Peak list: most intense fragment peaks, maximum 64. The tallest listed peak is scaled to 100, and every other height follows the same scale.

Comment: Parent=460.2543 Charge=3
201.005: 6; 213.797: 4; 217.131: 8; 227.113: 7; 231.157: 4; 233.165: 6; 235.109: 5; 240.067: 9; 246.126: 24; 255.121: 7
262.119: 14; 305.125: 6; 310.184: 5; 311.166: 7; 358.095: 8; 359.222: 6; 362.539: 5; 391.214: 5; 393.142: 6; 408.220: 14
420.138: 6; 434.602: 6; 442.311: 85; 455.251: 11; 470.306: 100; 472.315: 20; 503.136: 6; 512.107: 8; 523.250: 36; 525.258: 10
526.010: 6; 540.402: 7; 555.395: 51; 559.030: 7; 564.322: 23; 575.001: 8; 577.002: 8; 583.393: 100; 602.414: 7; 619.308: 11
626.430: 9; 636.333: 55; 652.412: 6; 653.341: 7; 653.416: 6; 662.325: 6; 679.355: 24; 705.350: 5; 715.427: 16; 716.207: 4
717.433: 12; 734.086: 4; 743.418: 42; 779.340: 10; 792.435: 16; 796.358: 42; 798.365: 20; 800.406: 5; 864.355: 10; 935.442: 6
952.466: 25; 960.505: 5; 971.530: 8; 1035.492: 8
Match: RLSLLC(+57.02)IDFNK, 99%
Modifications: carbamidomethylation on C6
Chemical formula: C61H103N17O17S
Monoisotopic mass: 1377.7439 Da
Explained intensity: 57%
Backbone bonds with an ion: 5 of 10
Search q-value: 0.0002
From protein: Thimet oligopeptidase (Thop1, Q8C1A5)
Position in protein: 170-180
Measured neutral mass: 1377.741 Da
Order taken from the database: R1-L4, F9-K11
Peak identities:
- b5, 583.393
- b4, 470.306
- a4, 442.311
- y5, 636.333
- a5, 555.395
- y6, 796.358
- b6, 743.418
- y4, 523.250
- a6, 715.427
- y3, 408.220
- int FN, 262.119
- y5-NH3, 619.308
- y6-NH3, 779.340
- b8, 971.530

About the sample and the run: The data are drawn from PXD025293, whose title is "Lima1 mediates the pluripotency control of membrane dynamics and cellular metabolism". The biological source of the sample is Mus musculus. Recorded for this sample: treatment: proximity-dependent biotinylation of Lima1 interactors; extract: anti-biotin antibody enrichment of biotinylated peptides. The digesting enzyme was trypsin. Data acquired on timsTOF Pro. Fragments with a clear isotope pattern were recalculated as singly charged ions.